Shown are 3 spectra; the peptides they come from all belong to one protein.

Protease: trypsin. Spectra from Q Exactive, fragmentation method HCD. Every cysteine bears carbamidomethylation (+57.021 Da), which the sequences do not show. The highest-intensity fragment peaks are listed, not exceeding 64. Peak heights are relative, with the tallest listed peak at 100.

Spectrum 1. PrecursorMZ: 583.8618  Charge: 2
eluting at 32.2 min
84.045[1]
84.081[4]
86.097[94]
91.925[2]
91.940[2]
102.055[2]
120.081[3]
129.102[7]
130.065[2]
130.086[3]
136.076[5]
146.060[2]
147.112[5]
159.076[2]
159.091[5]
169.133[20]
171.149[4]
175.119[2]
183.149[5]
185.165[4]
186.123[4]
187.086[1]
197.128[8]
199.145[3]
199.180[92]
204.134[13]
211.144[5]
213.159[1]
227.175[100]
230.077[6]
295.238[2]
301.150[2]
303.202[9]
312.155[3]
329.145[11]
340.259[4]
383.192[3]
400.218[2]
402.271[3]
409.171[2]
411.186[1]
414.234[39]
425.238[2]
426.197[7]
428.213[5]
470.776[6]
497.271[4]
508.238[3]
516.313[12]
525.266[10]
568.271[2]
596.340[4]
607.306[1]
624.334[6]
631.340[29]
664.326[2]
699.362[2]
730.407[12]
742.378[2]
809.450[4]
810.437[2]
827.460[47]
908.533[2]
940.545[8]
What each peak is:
* 84.081 = K-NH3 immonium
* 86.097 = L/I immonium
* 129.102 = y1-H2O
* 130.086 = y1-NH3
* 147.112 = y1
* 169.133 = internal PV-CO
* 171.149 = internal VV-CO
* 183.149 = internal LP-CO
* 186.123 = y2-H2O
* 197.128 = internal PV
* 199.145 = internal VV
* 199.180 = a2
* 204.134 = y2
* 211.144 = internal LP
* 227.175 = b2
* 230.077 = internal DN
* 303.202 = y3
* 312.155 = internal PVD
* 329.145 = internal VDN
* 340.259 = b3
* 402.271 = y4
* 414.234 = y8(2+)
* 425.238 = internal LPVD
* 426.197 = internal PVDN
* 428.213 = internal VDNV
* 470.776 = y9(2+)
* 516.313 = y5
* 525.266 = internal PVDNV
* 624.334 = internal PVDNVV
* 631.340 = y6
* 730.407 = y7
* 809.450 = y8-H2O
* 810.437 = y8-NH3
* 827.460 = y8
* 940.545 = y9
Matches:
1. LLLPVDNVVGK, 99%

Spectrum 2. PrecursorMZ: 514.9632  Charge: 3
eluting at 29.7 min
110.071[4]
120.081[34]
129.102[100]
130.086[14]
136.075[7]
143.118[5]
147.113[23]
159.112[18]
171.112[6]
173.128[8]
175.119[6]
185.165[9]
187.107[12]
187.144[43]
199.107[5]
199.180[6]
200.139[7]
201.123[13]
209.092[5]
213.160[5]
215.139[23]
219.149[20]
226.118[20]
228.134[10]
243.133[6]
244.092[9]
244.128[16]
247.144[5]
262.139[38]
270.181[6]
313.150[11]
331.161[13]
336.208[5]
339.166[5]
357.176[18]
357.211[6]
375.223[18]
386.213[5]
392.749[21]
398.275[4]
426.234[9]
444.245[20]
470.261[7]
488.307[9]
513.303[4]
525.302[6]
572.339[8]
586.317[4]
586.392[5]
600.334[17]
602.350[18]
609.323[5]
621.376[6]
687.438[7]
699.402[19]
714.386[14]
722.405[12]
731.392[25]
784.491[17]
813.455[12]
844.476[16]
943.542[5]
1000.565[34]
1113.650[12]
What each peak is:
* 129.102 = y1-H2O
* 130.086 = y1-NH3
* 147.113 = y1
* 159.112 = a2
* 187.107 = b2
* 244.128 = y2-H2O
* 262.139 = y2
* 270.181 = internal IGV
* 313.150 = internal SDK-H2O
* 331.161 = internal SDK
* 339.166 = internal IEN-H2O
* 357.176 = internal IEN
* 357.211 = y3-H2O
* 375.223 = y3
* 398.275 = internal KIGV
* 444.245 = internal SDKI
* 470.261 = internal IENL
* 488.307 = y4
* 525.302 = b5-H2O
* 572.339 = a6
* 600.334 = b6
* 602.350 = y5
* 621.376 = y11(2+)
* 699.402 = b7
* 722.405 = y13(2+)
* 731.392 = y6
* 844.476 = y7
* 943.542 = y8
* 1000.565 = y9
* 1113.650 = y10
Matches:
1. VSDKIGVIENLIDK, 99%

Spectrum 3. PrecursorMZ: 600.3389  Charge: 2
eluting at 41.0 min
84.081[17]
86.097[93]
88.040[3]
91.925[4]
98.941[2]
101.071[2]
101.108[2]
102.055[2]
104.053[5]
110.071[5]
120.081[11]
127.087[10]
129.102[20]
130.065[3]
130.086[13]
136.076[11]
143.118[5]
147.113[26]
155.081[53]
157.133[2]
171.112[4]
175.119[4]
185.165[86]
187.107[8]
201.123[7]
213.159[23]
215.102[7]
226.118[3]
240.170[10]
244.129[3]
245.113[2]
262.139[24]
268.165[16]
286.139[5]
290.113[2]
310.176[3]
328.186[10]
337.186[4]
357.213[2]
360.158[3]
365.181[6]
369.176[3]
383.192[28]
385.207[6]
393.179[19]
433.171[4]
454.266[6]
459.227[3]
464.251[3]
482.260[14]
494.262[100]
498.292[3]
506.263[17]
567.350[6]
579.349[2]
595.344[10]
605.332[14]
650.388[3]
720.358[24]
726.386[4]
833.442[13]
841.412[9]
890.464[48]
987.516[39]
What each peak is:
* 84.081 = K-NH3 immonium
* 86.097 = L/I immonium
* 88.040 = D immonium
* 101.108 = K immonium
* 104.053 = M immonium
* 127.087 = internal PG-CO
* 129.102 = y1-H2O
* 130.086 = y1-NH3
* 143.118 = internal GI-CO
* 147.113 = y1
* 155.081 = internal PG
* 171.112 = internal GI
* 185.165 = a2
* 187.107 = internal DV-CO
* 213.159 = b2
* 215.102 = internal DV
* 244.129 = y2-H2O
* 245.113 = y2-NH3
* 262.139 = y2
* 268.165 = internal LPG
* 286.139 = internal GID
* 328.186 = internal IDV
* 360.158 = internal LMD
* 383.192 = internal PGID
* 385.207 = internal GIDV
* 393.179 = y3
* 459.227 = internal DVLM
* 482.260 = internal PGIDV
* 494.262 = y9(2+)
* 506.263 = y4
* 567.350 = a6
* 595.344 = b6
* 605.332 = y5
* 720.358 = y6
* 833.442 = y7
* 890.464 = y8
* 987.516 = y9
Matches:
1. VLPGIDVLMDK, 99%

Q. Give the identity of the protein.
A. Phosphoglycerate kinase (pgk, A3DBQ0, Acetivibrio thermocellus).

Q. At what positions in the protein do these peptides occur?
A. VSDKIGVIENLIDK (202-215), LLLPVDNVVGK (264-274), VLPGIDVLMDK (387-397).

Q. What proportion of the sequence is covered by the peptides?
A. The covered part amounts to 36 of 397 residues (9%).